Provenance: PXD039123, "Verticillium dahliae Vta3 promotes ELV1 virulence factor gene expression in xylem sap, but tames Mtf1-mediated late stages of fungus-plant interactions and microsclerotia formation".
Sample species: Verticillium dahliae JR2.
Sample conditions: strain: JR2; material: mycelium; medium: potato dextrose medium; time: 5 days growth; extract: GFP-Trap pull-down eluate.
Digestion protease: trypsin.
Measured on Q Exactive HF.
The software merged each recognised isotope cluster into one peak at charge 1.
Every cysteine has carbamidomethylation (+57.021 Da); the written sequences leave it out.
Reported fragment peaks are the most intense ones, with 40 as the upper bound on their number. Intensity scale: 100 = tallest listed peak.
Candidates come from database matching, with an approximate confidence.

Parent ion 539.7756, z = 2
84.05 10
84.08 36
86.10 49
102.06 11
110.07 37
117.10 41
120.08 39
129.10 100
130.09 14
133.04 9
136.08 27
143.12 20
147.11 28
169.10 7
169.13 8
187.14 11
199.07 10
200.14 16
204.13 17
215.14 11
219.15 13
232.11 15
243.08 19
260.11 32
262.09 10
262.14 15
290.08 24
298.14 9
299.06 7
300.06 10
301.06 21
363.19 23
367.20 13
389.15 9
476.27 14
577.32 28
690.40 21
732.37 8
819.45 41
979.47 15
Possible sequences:
1. VCEITLTDK - firm, 99%
Mods: only the fixed ones; Formula: C45H79N11O17S; Calculated mass: 1077.5376 Da; Precursor mass error: -0.9 ppm; Share of listed intensity explained: 55%; Cleavages seen: 8 of 8; Neutral mass: 1077.537 Da; Residues the ladder does not order: none
Assignments:
y1-H2O	129.10
Imm-L/I	86.10
y7	819.45
Imm-K-NH3	84.08
b2	260.11
y1	147.11
y5	577.32
y3	363.19
y6	690.40
y8	979.47
a2	232.11
y2	262.14
y4	476.27
y1-NH3	130.09
Imm-E	102.06
Imm-E-H2O	84.05
Imm-C(cam)	133.04
b3	389.15